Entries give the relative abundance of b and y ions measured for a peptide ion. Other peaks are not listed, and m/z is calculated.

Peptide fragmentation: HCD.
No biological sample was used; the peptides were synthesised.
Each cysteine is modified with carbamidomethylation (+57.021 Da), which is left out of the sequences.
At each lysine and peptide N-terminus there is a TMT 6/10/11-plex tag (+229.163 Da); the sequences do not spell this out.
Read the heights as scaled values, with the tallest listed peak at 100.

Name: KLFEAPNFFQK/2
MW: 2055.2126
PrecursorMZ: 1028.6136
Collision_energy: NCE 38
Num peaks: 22
376.276 73 y1
504.334 42 y2
524.334 10 b5²⁺
587.428 100 b1
629.882 21 b7²⁺
651.403 32 y3
700.512 38 b2
703.416 10 b8²⁺
776.950 4 b9²⁺
798.471 16 y4
847.581 34 b3
912.514 5 y5
976.623 85 b4
1009.567 65 y6
1047.660 57 b5
1080.604 26 y7
1209.646 8 y8
1258.756 11 b7
1356.715 8 y9
1405.824 7 b8
1469.799 9 y10
1552.893 5 b9

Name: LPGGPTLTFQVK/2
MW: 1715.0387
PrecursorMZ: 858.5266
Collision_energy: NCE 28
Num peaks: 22
343.254 100 b1
376.276 14 y1
440.307 2 b2
475.344 6 y2
497.328 3 b3
554.350 5 b4
603.403 5 y3
610.366 1 y9²⁺
687.403 74 y11²⁺
750.471 6 y4
752.450 1 b6
851.519 10 y5
865.534 5 b7
964.603 2 y6
966.582 2 b8
1113.651 1 b9
1162.703 4 y8
1219.725 2 y9
1241.709 2 b10
1276.746 1 y10
1340.778 3 b11
1373.799 46 y11

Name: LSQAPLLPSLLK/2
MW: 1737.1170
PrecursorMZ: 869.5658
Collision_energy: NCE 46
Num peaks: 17
343.254 55 b1
376.276 57 y1
430.286 61 b2
489.360 26 y2
558.345 100 b3
602.444 8 y3
629.382 71 b4
689.476 9 y4
698.442 1 y11²⁺
726.435 19 b5
786.529 51 y5
839.519 30 b6
899.613 7 y6
952.603 11 b7
1012.697 1 y7
1109.750 5 y8
1136.688 2 b9

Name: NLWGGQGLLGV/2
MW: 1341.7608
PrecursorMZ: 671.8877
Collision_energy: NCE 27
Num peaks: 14
118.086 5 y1
175.108 10 y2
288.192 29 y3
457.297 10 b2
458.297 2 y5
643.377 21 y7
700.398 10 y8
757.419 8 b5
885.478 19 b6
886.478 6 y9
942.500 100 b7
1055.583 89 b8
1168.668 6 b9
1225.689 3 b10

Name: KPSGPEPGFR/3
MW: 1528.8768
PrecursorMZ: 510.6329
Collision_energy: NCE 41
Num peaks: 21
175.119 47 y1
294.218 24 b1²⁺
303.156 1 y5²⁺
322.187 2 y2
342.744 2 b2²⁺
379.209 3 y3
386.260 10 b3²⁺
414.771 39 b4²⁺
463.297 4 b5²⁺
472.235 2 y9²⁺
476.262 100 y4
527.818 53 b6²⁺
576.345 12 b7²⁺
587.428 17 b1
604.856 21 b8²⁺
702.357 10 y6
759.378 15 y7
828.534 3 b4
846.410 15 y8
943.463 73 y9
1054.630 4 b6

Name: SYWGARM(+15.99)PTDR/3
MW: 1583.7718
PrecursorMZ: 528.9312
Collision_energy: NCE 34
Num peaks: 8
175.119 100 y1
475.756 29 b6²⁺
480.266 14 b2
488.246 36 y4
549.274 7 b7²⁺
666.345 7 b3
705.837 57 b10²⁺
723.366 14 b4

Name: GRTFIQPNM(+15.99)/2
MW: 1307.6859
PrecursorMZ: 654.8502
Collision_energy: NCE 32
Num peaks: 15
166.053 9 y1
280.096 12 y2
346.208 4 b4²⁺
377.149 42 y3
402.750 8 b5²⁺
443.293 3 b2
466.779 66 b6²⁺
505.208 2 y4
515.306 24 b7²⁺
544.340 2 b3
572.327 69 b8²⁺
691.409 8 b4
804.493 27 b5
932.552 100 b6
1143.647 9 b8

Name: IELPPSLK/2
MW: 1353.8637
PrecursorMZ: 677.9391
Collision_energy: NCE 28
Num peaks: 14
343.254 26 b1
376.276 15 y1
385.752 9 y5²⁺
472.297 52 b2
489.360 4 y2
576.392 4 y3
585.381 97 b3
673.445 14 y4
682.434 6 b4
770.497 100 y5
866.518 2 b6
883.581 14 y6
979.603 3 b7
1012.624 10 y7

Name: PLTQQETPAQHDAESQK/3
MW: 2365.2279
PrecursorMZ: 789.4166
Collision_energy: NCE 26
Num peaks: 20
376.276 23 y1
504.334 11 y2
522.270 59 y7²⁺
586.299 10 y8²⁺
591.366 38 y3
670.344 100 y10²⁺
720.409 26 y4
720.868 49 y11²⁺
730.888 41 b11²⁺
788.402 59 b12²⁺
791.446 52 y5
823.920 25 b13²⁺
888.442 33 b14²⁺
906.473 54 y6
926.514 25 b6
995.987 10 b16²⁺
1027.562 41 b7
1043.532 28 y7
1195.652 13 b9
1323.711 20 b10

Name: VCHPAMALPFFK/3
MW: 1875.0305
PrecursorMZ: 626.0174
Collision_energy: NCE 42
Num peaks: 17
313.668 35 b3²⁺
329.239 8 b1
362.194 18 b4²⁺
376.276 29 y1
397.713 100 b5²⁺
463.233 23 b6²⁺
489.269 24 b2
498.751 10 b7²⁺
523.344 36 y2
626.328 68 b3
670.413 23 y3
767.465 45 y4
794.418 5 b5
880.549 3 y5
925.459 4 b6
996.496 4 b7
1109.580 1 b8

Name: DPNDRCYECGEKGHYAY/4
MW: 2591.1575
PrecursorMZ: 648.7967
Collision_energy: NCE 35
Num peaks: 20
182.081 12 y1
253.118 8 y2
345.197 58 b1
414.214 5 b5²⁺
416.182 2 y3
494.229 5 b6²⁺
553.241 2 y4
556.293 3 b3
575.761 9 b7²⁺
640.282 19 b8²⁺
641.289 4 y13³⁺
657.311 4 y9²⁺
661.642 31 b12³⁺
671.320 29 b4
680.649 100 b13³⁺
720.298 6 b9²⁺
726.335 40 b14³⁺
748.808 7 b10²⁺
749.996 4 y16³⁺
813.330 7 b11²⁺

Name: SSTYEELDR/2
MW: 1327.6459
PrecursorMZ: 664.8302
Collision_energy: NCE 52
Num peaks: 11
175.119 100 y1
290.146 7 y2
317.202 21 b1
403.230 10 y3
404.234 25 b2
505.282 45 b3
532.273 5 y4
661.315 2 y5
668.345 18 b4
797.388 10 b5
824.378 1 y6

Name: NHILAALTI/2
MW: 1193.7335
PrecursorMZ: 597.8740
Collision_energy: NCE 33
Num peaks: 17
132.102 3 y1
233.150 20 y2
344.213 1 b1
346.234 1 y3
354.224 33 b4²⁺
389.742 100 b5²⁺
425.261 85 b6²⁺
426.271 9 y8²⁺
481.272 21 b2
481.803 5 b7²⁺
532.327 6 b8²⁺
594.356 14 b3
707.440 8 b4
778.477 11 b5
849.514 18 b6
851.535 1 y8
962.598 5 b7